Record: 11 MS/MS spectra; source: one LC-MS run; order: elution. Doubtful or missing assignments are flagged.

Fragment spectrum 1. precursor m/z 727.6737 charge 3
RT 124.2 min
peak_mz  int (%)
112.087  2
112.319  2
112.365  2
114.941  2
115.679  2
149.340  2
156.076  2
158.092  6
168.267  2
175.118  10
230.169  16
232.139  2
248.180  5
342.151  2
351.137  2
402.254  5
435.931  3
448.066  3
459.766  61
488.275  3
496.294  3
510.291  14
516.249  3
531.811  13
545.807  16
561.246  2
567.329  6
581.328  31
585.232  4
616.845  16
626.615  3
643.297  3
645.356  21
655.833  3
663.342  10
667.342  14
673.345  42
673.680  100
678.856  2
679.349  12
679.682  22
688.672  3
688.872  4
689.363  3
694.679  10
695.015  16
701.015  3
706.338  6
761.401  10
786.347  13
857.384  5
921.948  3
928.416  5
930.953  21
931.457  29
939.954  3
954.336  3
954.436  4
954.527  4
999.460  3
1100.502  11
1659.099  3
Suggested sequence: (tmt)-SK(tmt)EDTAAAGSGSGS(ph)GM(ox)GR as its M+1 isotope
Conf.: 45%
Lower-ranked matches: (tmt)-SK(tmt)EDTAAAGSGS(ph)GSGM(ox)GR as its M+1 isotope 45%
The doubt is over which residue is modified.
From protein: Protein kinase domain-containing protein (CHLRE_15g640750v5, A0A2K3CWE4)
Position in protein: 857-874
Assignments, assuming the first: 175.118: y1, 232.139: y2, 402.254: b3^2, 459.766: b4^2, 510.291: b5^2, 545.807: b6^2, 581.328: b7^2, 616.845: b8^2, 645.356: b9^2, 688.872: b10^2, 158.092: y1-17, 694.679: p-98^3, 112.087: imm(R-17), 230.169: cleaved tag, 695.015: p-98^3 isotope

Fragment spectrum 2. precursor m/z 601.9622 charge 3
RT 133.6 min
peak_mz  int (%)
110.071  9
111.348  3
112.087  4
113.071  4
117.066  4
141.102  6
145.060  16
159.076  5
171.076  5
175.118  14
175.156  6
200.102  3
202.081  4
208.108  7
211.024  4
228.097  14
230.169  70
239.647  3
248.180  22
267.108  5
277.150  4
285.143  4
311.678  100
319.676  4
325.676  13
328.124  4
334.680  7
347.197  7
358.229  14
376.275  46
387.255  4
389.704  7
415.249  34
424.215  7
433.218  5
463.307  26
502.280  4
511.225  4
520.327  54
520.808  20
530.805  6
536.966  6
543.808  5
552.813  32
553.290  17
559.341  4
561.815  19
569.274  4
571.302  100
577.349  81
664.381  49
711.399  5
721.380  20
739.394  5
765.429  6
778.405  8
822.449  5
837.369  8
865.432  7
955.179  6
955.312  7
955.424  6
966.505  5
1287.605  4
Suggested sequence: (tmt)-GAGSS(ph)PAGSGTSGGSK(tmt) as its M+1 isotope
Conf.: 98%
Theoretical neutral mass: 1801.8613 Da
Matched intensity: 55%
From protein: Bardet-Biedl syndrome 9 (CHLRE_04g219700v5, A0A2K3DU50)
Position in protein: 250-265
Assignments: 376.275: y1, 463.307: y2, 520.327: y3, 577.349: y4, 664.381: y5, 765.429: y6, 822.449: y7, 966.505: y9, 358.229: b2, 415.249: b3, 502.280: b4, 837.369: b7, 559.341: y4-18, 571.302: b5-98, 739.394: b7-98, 387.255: a3, 117.066: internal GS-28, 145.060: internal GS, 159.076: internal GT, 202.081: internal GSG, 230.169: cleaved tag

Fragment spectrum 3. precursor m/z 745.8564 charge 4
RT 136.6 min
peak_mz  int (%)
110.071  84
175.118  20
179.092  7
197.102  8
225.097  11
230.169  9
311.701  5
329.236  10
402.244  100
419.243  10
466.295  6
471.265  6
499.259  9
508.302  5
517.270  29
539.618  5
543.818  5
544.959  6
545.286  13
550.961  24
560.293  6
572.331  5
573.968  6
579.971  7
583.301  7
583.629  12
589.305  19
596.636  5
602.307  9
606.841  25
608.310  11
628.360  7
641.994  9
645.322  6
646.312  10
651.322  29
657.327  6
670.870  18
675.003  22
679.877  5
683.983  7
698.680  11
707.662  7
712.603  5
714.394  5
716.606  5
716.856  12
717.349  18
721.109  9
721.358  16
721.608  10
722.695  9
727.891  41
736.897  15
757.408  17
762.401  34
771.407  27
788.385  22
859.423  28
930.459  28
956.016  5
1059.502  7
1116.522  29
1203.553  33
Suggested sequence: (tmt)-VHRPAPAGAGSAGNSHS(ph)GEAAAAEN(deam)GAVR as its M+1 isotope
Conf.: 85%
Lower-ranked matches: anything else 15%
Theoretical neutral mass: 2978.3947 Da
Matched intensity: 62%
From protein: Nephrocystin 3-like N-terminal domain-containing protein (CHLRE_03g159350v5, A0A2K3DW96)
Position in protein: 2956-2984
Assignments: 175.118: y1, 402.244: y4, 517.270: y5, 646.312: y6, 717.349: y7, 788.385: y8, 859.423: y9, 930.459: y10, 1059.502: y11, 1116.522: y12, 329.236: b1, 466.295: b2, 311.701: b3^2, 508.302: b8^2, 543.818: b9^2, 572.331: b10^2, 679.877: b13^2, 736.897: b14^2, 683.983: b19^3, 707.662: b20^3, 606.841: b11-18^2, 670.870: b13-18^2, 727.891: b14-18^2, 771.407: b15-18^2, 721.109: p-98^4, 197.102: internal SH-28, 225.097: internal SH, 110.071: imm(H), 230.169: cleaved tag, 721.358: p-98^4 isotope, 721.608: p-98^4 2nd isotope

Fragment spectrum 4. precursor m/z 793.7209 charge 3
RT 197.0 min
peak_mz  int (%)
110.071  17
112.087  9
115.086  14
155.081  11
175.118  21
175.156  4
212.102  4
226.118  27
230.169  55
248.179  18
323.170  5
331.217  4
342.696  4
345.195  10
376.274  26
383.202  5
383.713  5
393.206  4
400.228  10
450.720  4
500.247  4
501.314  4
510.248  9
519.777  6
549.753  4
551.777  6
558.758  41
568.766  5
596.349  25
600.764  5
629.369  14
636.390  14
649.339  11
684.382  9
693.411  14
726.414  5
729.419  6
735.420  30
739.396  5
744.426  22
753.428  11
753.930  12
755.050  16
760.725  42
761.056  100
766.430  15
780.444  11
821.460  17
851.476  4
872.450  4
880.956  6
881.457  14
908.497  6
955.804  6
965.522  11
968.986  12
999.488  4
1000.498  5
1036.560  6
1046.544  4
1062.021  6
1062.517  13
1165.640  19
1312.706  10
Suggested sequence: (tmt)-DT(ph)GGSRDTNGSLGASGPYK(tmt) as its M+1 isotope
Conf.: 90%
Theoretical neutral mass: 2377.1317 Da
Matched intensity: 37%
Assignments: 376.274: y1, 636.390: y3, 693.411: y4, 780.444: y5, 851.476: y6, 908.497: y7, 1165.640: y10, 345.195: b1, 393.206: b6-98^2, 450.720: b7-98^2, 760.725: p-98^3, 112.087: imm(R-17), 230.169: cleaved tag, 761.056: p-98^3 isotope

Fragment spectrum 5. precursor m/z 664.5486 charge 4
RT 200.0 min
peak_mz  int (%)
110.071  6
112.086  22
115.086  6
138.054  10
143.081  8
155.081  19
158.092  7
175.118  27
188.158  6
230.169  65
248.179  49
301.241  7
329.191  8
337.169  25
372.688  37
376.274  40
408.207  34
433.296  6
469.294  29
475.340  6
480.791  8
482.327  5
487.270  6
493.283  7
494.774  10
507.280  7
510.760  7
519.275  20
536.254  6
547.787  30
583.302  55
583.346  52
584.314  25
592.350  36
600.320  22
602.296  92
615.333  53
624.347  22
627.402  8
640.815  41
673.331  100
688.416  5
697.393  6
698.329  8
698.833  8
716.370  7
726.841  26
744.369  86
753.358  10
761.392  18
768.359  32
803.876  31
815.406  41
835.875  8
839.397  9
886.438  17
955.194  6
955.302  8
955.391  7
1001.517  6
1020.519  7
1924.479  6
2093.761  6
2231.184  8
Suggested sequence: (tmt)-GAEDAAAAAM(ox)GDDAGPGIES(ph)SRGPR as its M+1 isotope
Conf.: 60%
Lower-ranked matches: (tmt)-GAEDAAAAAM(ox)GDDAGPGIESS(ph)RGPR as its M+1 isotope 35%
The doubt is over which residue is modified.
From protein: Dynein axonemal intermediate chain 4 (BOP5, Q5XPS1)
Position in protein: 161-185
Assignments, assuming the first: 175.118: y1, 329.191: y3, 487.270: b3, 602.296: b4, 673.331: b5, 744.369: b6, 815.406: b7, 886.438: b8, 158.092: y1-17, 519.275: y10-98^2, 547.787: y11-98^2, 583.302: y12-98^2, 640.815: y13-98^2, 698.329: y14-98^2, 726.841: y15-98^2, 835.875: y17-98^2, 716.370: a6, 115.086: internal AA-28, 143.081: internal AA, 155.081: internal GP, 112.086: imm(R-17), 230.169: cleaved tag, 698.833: y14-98^2 isotope

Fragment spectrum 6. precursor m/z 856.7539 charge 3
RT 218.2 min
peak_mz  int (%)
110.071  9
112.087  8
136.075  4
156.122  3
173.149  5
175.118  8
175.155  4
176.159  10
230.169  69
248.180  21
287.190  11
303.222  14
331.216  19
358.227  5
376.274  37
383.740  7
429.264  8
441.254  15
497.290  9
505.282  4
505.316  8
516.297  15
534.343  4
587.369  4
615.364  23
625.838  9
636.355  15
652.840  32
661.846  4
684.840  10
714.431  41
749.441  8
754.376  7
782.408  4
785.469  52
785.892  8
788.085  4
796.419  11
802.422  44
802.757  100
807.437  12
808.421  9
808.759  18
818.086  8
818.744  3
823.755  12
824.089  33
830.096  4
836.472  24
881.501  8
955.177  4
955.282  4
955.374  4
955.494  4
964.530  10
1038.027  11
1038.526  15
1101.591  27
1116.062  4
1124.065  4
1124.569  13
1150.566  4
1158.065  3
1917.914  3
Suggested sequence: (tmt)-TPS(ph)LRDQPM(ox)DHQSLMEK(tmt) as its M+1 isotope
Conf.: 95%
Theoretical neutral mass: 2566.2327 Da
Matched intensity: 38%
Assignments: 376.274: y1, 505.316: y2, 636.355: y3, 749.441: y4, 836.472: y5, 964.530: y6, 1101.591: y7, 331.216: b1, 497.290: b3-98, 383.740: b5-98^2, 881.501: b6-98, 441.254: b6-98^2, 505.282: b7-98^2, 684.840: b10-98^2, 303.222: a1, 823.755: p-98^3, 110.071: imm(H), 112.087: imm(R-17), 230.169: cleaved tag, 824.089: p-98^3 isotope

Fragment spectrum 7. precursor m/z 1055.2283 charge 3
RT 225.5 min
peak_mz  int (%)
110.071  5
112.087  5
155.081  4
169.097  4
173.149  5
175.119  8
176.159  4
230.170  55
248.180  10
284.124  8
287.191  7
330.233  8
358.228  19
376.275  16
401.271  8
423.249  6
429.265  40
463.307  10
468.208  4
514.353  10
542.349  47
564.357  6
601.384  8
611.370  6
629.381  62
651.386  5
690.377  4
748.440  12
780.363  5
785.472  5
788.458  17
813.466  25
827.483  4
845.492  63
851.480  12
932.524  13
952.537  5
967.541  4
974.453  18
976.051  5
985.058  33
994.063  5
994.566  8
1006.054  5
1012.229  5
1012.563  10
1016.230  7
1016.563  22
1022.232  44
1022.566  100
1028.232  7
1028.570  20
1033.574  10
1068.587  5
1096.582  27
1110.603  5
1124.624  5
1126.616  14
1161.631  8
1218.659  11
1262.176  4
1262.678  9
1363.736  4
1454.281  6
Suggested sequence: (tmt)-GAALSPSPGEPGLGS(ph)GK(tmt)QTSPPSTSK(tmt) as its M+1 isotope
Conf.: 99%
Theoretical neutral mass: 3161.6578 Da
Matched intensity: 82%
From protein: Importin subunit alpha (CHLRE_02g094350v5, A0A2K3E1G3)
Position in protein: 10-35
Assignments: 376.275: y1, 463.307: y2, 564.357: y3, 651.386: y4, 748.440: y5, 845.492: y6, 423.249: y6^2, 932.524: y7, 1033.574: y8, 1161.631: y9, 788.458: y11^2, 287.191: b1, 358.228: b2, 429.265: b3, 542.349: b4, 629.381: b5, 813.466: b7, 967.541: b9, 1096.582: b10, 1363.736: b13, 827.483: y6-18, 851.480: y13-98^2, 985.058: y16-98^2, 1126.616: y19-98^2, 1218.659: y21-98^2, 1262.176: y22-98^2, 611.370: b5-18, 952.537: b17-98^2, 1110.603: b20-98^2, 330.233: a2, 401.271: a3, 514.353: a4, 601.384: a5, 785.472: a7, 1068.587: a10, 1022.232: p-98^3, 155.081: internal PG, 284.124: internal PGE, 468.208: internal PSPGE, 230.170: cleaved tag, 1022.566: p-98^3 isotope, 1262.678: y22-98^2 isotope

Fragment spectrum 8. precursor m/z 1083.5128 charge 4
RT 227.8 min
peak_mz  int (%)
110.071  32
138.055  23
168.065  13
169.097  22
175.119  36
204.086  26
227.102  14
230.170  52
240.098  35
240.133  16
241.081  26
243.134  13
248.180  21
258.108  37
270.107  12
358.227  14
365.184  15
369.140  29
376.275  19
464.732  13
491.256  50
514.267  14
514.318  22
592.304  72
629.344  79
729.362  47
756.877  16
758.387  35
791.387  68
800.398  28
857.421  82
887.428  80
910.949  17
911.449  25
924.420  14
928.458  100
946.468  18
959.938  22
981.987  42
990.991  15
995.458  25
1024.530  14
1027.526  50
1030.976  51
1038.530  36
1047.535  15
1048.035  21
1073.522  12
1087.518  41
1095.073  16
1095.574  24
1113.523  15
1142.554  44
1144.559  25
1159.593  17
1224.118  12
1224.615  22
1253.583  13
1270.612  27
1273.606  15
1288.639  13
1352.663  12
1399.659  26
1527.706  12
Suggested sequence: (tmt)-GAGVDEEPEGSVRS(ph)PAAAALLEEQEQEQDVAGAHTGSATR as its M+2 isotope
Conf.: 95%
Theoretical neutral mass: 4328.0033 Da
Matched intensity: 84%
From protein: Uncharacterized protein (CHLRE_15g636600v5, A0A2K3CWI5)
Position in protein: 125-164
Assignments: 175.119: y1, 491.256: y5, 592.304: y6, 729.362: y7, 365.184: y7^2, 800.398: y8, 857.421: y9, 928.458: y10, 464.732: y10^2, 1027.526: y11, 514.267: y11^2, 1142.554: y12, 1270.612: y13, 1399.659: y14, 1527.706: y15, 358.227: b2, 514.318: b4, 629.344: b5, 758.387: b6, 887.428: b7, 1113.523: b9, 756.877: b13^2, 924.420: b16^2, 959.938: b17^2, 995.458: b18^2, 1030.976: b19^2, 1087.518: b20^2, 1253.583: y13-17, 791.387: b14-98^2, 910.949: b17-98^2, 946.468: b18-98^2, 981.987: b19-98^2, 1038.530: b20-98^2, 1095.073: b21-98^2, 1159.593: b22-98^2, 1224.118: b23-98^2, 1352.663: b25-98^2, 169.097: internal PA, 227.102: internal EP, 240.098: internal EQ-18, 240.133: internal PAA, 243.134: internal LE, 258.108: internal EQ, 110.071: imm(H), 230.170: cleaved tag, 911.449: b17-98^2 isotope, 1095.574: b21-98^2 isotope, 1224.615: b23-98^2 isotope

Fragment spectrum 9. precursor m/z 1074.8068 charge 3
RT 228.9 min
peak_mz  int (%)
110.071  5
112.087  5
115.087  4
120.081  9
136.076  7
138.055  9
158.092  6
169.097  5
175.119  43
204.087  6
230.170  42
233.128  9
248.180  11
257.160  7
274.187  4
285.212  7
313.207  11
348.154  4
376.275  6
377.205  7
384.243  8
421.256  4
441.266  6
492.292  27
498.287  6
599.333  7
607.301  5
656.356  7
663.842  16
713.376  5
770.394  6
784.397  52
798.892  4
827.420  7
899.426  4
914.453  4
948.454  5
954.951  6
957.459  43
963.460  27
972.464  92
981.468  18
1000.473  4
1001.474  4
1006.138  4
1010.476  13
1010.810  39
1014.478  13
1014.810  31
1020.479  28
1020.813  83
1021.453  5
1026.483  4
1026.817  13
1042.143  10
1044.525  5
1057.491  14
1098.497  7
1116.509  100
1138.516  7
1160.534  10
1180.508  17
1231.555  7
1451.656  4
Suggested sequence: (tmt)-M(ox)AGGTGGGGSSDPYSGGSS(ph)LRGTDYEAFVR as its M+1 isotope
Conf.: 50%
Lower-ranked matches: (tmt)-M(ox)AGGTGGGGSSDPYSGGS(ph)SLRGTDYEAFVR as its M+1 isotope 30%; (tmt)-M(ox)AGGTGGGGSSDPYS(ph)GGSSLRGTDYEAFVR as its M+1 isotope 5%
The doubt is over which residue is modified.
From protein: Uncharacterized protein (CHLRE_01g012800v5, A8HPD5)
Position in protein: 372-401
Assignments, assuming the first: 175.119: y1, 274.187: y2, 421.256: y3, 492.292: y4, 784.397: y6, 899.426: y7, 1000.473: y8, 1057.491: y9, 607.301: y10^2, 663.842: y11^2, 1021.453: y18^2, 377.205: b1, 1180.508: b12, 158.092: y1-17, 257.160: y2-17, 798.892: y15-98^2, 972.464: y18-98^2, 384.243: b2-64, 441.266: b3-64, 498.287: b4-64, 599.333: b5-64, 656.356: b6-64, 713.376: b7-64, 770.394: b8-64, 827.420: b9-64, 914.453: b10-64, 1116.509: b12-64, 348.154: internal PYS, 112.087: imm(R-17), 120.081: imm(F), 136.076: imm(Y), 230.170: cleaved tag, 1001.474: y8 isotope

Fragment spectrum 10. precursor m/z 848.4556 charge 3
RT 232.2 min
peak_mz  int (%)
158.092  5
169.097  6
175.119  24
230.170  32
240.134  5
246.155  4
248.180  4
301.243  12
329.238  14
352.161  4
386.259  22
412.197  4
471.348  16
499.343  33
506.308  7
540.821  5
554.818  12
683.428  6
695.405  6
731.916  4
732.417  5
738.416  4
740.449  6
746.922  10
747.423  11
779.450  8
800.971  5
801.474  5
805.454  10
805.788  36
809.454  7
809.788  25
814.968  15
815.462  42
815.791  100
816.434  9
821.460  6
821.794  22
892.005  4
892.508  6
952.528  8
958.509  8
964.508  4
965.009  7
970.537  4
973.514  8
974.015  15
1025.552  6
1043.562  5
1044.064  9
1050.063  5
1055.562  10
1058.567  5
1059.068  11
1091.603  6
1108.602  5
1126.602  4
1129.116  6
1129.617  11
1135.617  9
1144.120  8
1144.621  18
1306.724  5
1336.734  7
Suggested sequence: (tmt)-VGLPSGPDRPLAPAAPGSS(ph)FLAR as its M+1 isotope
Conf.: 55%
Lower-ranked matches: (tmt)-VGLPSGPDRPLAPAAPGS(ph)SFLAR as its M+1 isotope 40%
The doubt is over which residue is modified.
From protein: Guanylate cyclase domain-containing protein (CHLRE_14g624450v5, A0A2K3CYA8)
Position in protein: 991-1013
Assignments, assuming the first: 175.119: y1, 246.155: y2, 506.308: y4, 329.238: b1, 386.259: b2, 499.343: b3, 683.428: b5, 740.449: b6, 952.528: b8, 554.818: b9^2, 695.405: b12^2, 779.450: b14^2, 814.968: b15^2, 892.005: b17^2, 158.092: y1-17, 816.434: y8-98, 958.509: y10-98, 1055.562: y11-98, 1126.602: y12-98, 1336.734: y14-98, 746.922: y15-98^2, 973.514: y20-98^2, 1058.567: y22-98^2, 1091.603: b9-17, 1043.562: b20-98^2, 1135.617: b22-98^2, 301.243: a1, 471.348: a3, 815.462: p-98^3, 169.097: internal AP, 240.134: internal APA, 230.170: cleaved tag, 747.423: y15-98^2 isotope, 815.791: p-98^3 isotope, 892.508: b17^2 isotope, 974.015: y20-98^2 isotope, 1044.064: b20-98^2 isotope, 1059.068: y22-98^2 isotope

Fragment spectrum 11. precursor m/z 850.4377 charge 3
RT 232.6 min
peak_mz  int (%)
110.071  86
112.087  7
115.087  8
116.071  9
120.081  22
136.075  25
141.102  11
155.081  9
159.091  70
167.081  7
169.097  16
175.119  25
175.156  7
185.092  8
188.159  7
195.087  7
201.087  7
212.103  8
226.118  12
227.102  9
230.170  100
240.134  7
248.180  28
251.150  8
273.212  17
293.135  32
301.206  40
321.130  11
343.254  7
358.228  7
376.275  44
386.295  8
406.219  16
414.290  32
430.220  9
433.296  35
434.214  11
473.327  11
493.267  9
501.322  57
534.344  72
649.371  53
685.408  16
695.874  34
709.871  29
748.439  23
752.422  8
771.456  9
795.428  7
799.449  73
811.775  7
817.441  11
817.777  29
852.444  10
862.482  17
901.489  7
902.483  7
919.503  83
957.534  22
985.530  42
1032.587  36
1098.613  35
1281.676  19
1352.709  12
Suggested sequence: (tmt)-ALSPSNWLGS(ph)GHLGNVDTGK(tmt) as its M+1 isotope
Conf.: 99%
Theoretical neutral mass: 2547.2888 Da
Matched intensity: 74%
From protein: PAS domain-containing protein (CHLRE_17g708000v5, A0A2K3CPE2)
Position in protein: 1762-1781
Assignments: 376.275: y1, 433.296: y2, 534.344: y3, 649.371: y4, 748.439: y5, 862.482: y6, 919.503: y7, 1032.587: y8, 301.206: b1, 414.290: b2, 501.322: b3, 685.408: b5, 799.449: b6, 985.530: b7, 1098.613: b8, 901.489: y7-18, 902.483: y7-17, 1352.709: y12-98, 1281.676: b11-98, 709.871: b12-98^2, 273.212: a1, 386.295: a2, 473.327: a3, 771.456: a6, 957.534: a7, 817.441: p-98^3, 167.081: internal SP-18, 185.092: internal SP, 195.087: internal GH, 251.150: internal HL, 110.071: imm(H), 159.091: imm(W), 230.170: cleaved tag, 817.777: p-98^3 isotope

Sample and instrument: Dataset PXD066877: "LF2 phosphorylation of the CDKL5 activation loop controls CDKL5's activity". The sample material stems from Chlamydomonas reinhardtii. Sample details: method: TMT 6-plex, Q Exactive Plus. Digestion enzyme: trypsin. Ions fragmented via HCD.